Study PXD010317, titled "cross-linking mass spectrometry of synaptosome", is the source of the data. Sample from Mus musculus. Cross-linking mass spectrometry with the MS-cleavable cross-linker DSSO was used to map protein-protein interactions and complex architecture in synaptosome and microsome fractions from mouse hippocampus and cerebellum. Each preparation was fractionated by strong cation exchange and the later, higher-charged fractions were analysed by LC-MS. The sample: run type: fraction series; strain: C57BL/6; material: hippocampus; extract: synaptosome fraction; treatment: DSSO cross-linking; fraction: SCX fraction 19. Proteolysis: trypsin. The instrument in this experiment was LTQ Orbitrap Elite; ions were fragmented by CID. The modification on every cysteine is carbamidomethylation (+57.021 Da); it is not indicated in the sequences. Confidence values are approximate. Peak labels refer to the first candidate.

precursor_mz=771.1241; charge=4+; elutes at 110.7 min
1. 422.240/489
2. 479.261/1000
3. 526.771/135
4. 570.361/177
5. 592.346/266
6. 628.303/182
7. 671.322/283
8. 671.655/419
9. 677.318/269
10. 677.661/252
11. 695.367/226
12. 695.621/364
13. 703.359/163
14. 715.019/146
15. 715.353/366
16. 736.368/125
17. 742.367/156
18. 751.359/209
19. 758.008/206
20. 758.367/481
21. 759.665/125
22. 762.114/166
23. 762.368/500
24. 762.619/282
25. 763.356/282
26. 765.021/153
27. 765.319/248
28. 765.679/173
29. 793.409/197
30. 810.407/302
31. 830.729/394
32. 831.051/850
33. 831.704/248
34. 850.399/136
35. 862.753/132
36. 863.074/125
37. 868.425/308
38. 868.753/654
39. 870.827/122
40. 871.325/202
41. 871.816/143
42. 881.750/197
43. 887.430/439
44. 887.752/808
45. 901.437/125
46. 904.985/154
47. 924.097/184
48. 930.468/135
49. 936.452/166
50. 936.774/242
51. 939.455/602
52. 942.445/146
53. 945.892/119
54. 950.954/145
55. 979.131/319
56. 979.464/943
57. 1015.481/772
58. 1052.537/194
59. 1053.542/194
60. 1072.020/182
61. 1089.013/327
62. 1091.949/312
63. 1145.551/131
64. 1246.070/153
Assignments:
m/z 422.240: y3 +FQK
m/z 479.261: y4 +G
m/z 592.346: y5 +L
m/z 810.407: y6 +W(diox)
m/z 939.455: y7 +E
m/z 1052.537: y8 +I
m/z 526.771: y8++
m/z 950.954: b17++
m/z 1015.481: b18++ +E
m/z 677.318: b18+++
m/z 1072.020: b19++ +I
m/z 715.019: b19+++
m/z 830.729: b21+++ +EW(diox)
m/z 868.425: b22+++ +L
m/z 887.430: b23+++ +G
m/z 936.452: b24+++ +F
m/z 979.131: b25+++ +Q
m/z 762.368: b13-NH3++
m/z 942.445: b17-NH3++
m/z 715.353: b19+++ iso1
m/z 868.753: b22+++ iso1
m/z 979.464: b25+++ iso1
m/z 1053.542: y8 iso1
First choice: ERTAQQQLEQRGDASTTEIEW(diox)LGFQK (40%)